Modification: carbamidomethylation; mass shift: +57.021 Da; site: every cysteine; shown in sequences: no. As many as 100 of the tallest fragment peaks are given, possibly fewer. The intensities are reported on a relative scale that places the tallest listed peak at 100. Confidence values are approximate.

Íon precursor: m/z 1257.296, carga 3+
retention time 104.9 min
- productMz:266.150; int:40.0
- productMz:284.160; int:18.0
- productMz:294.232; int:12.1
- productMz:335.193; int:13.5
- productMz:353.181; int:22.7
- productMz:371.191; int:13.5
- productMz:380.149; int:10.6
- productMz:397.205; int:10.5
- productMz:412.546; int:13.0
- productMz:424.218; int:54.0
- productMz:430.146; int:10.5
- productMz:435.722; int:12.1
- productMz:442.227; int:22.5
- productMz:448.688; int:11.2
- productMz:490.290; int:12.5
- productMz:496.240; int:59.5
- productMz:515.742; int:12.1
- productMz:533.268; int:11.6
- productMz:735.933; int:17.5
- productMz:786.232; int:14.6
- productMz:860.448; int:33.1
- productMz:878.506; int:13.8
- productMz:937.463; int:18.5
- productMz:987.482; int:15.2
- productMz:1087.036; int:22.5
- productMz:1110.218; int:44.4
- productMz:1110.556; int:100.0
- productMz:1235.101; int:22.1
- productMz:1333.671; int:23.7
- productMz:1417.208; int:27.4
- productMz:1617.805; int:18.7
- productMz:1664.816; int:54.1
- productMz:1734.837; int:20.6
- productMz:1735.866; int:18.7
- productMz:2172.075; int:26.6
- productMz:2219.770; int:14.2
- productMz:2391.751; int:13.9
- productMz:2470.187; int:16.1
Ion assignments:
335.193	y3
1734.837	y15
987.482	y18^2+
2172.075	y20
1235.101	y23^2+
1417.208	y27^2+
1664.816	y32^2+
284.160	b3
371.191	b4
442.227	b5
937.463	b10
266.150	b3-H2O
353.181	b4-H2O
424.218	b5-H2O
397.205	int(VPAE)
496.240	int(PPTAE)
Candidates, best first: {"SPVSAPPTAEPAPVPAEPTPAAPEENRPFSWASVTSK": 0.90}
Mods: none | Elemental formula: C169H257N43O55 | Monoisotopic mass: 3768.8635 Da | Explained intensity: 49% | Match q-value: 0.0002 | Source protein: GTPase activating protein (SH3 domain) binding protein 1 (G3BP1, A0A671US19) | Location: 236-272 | Neutral mass: 3768.866 Da | Stretches of unproven order: S1-V3, P6-E10, P11-V14, P15-E17, P18-T19, P20-A22, P23-V34, T35-K37

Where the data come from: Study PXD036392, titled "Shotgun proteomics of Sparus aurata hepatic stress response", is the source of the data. Taxonomy: Sparus aurata. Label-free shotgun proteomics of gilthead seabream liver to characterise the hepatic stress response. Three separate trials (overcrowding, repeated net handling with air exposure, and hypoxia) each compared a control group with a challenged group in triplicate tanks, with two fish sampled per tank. Conditions of this sample: material: liver; trial: overcrowding; time: 54 days. Peptides were produced with trypsin as the protease. Instrument = Q Exactive.